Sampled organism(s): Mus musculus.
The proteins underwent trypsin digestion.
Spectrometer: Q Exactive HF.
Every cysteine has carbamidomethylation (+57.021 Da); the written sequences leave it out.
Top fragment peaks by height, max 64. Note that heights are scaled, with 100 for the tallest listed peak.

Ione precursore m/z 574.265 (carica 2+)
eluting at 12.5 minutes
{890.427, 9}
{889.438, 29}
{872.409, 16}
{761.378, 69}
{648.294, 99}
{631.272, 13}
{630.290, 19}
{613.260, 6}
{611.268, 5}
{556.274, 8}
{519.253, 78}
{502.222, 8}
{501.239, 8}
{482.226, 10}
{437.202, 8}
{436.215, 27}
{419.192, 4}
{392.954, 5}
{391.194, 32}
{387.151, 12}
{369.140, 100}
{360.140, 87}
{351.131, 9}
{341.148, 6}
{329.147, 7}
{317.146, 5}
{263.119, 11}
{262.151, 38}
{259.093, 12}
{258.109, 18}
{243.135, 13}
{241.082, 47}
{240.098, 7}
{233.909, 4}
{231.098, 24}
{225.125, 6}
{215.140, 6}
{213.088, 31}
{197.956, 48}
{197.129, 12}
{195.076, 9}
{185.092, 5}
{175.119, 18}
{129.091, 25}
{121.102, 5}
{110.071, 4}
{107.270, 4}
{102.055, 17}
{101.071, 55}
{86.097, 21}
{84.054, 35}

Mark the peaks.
{"L/I immonium": 86.097, "Q immonium": 101.071, "a1": 102.055, "y1": 175.119, "int. LE-28": 215.140, "int. LE-18": 225.125, "a2": 231.098, "int. EQ-18": 240.098, "b2-18": 241.082, "int. LE": 243.135, "int. EQ": 258.109, "b2": 259.093, "y2": 262.151, "b3-18": 369.140, "b3": 387.151, "y3": 391.194, "y7-18^2": 436.215, "b4-18": 482.226, "y4-18": 501.239, "y4-17": 502.222, "y4": 519.253, "b5-18": 611.268, "y5-18": 630.290, "y5-17": 631.272, "y5": 648.294, "y6": 761.378, "y7-17": 872.409, "y7": 889.438}

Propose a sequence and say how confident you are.
EEQLEQESR (prob. 99%)

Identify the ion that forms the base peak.
The peak at m/z 369.140 is the ion b3-18, which here means the first 3 residues (EEQ), charge 1+ after loss of water.

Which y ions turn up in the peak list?
y1, y2, y3, y4, y5, y6 and y7.

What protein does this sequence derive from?
Myosin-14 (Myh14, Q6URW6), residues 1848 to 1856.

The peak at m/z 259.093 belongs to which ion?
m/z 259.093 is b2: the first 2 residues (EE), charge 1+.